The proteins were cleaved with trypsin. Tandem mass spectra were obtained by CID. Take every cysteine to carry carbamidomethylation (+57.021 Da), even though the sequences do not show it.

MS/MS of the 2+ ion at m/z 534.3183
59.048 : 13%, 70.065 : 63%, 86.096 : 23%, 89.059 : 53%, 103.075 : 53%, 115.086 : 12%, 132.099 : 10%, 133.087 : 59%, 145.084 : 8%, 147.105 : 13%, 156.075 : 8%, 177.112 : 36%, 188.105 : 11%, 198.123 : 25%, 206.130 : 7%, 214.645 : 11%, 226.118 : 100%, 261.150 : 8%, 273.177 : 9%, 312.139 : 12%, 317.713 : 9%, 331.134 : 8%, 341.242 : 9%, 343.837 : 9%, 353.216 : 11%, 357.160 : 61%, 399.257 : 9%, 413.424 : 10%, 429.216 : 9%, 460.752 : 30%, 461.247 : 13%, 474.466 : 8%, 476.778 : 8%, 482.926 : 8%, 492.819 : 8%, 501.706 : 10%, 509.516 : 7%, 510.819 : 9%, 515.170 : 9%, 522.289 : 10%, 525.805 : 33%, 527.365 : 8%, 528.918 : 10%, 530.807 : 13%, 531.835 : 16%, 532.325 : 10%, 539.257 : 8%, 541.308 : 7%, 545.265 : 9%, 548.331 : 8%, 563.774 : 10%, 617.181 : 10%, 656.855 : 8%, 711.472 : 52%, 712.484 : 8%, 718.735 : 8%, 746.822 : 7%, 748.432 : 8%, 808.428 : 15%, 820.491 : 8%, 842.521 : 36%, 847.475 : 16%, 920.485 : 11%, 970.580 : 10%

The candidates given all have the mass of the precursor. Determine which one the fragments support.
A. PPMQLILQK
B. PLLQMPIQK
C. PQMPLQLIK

Option: C; peptide: PQMPLQLIK. b and y ions matched to peaks: 1 for A, 1 for B and 6 for C.

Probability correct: 0.90
Fragment annotation:
70.065	P immonium
86.096	L/I immonium
198.123	a2
226.118	b2
357.160	b3
525.805	precursor-NH3++
711.472	y6
808.428	b7
842.521	y7
970.580	y8